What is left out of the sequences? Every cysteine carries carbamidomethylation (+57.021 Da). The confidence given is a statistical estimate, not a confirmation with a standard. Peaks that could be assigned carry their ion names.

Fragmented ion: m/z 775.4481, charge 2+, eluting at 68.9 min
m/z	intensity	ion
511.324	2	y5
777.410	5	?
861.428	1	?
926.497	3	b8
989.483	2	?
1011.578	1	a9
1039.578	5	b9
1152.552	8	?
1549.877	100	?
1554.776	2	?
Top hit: VRLEVAEELPPAVK [0.60] or something else [0.40]
Neutral mass: 1548.882 Da

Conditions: The sample derives from Pseudomonas fluorescens. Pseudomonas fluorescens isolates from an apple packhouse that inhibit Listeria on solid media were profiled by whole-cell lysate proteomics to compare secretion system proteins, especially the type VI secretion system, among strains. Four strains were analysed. Sample details: material: cells; medium: BHI broth; time: 24 h growth; extract: whole-cell lysate, tryptic digest. Digestion was done with trypsin. Data were collected on TripleTOF 6600.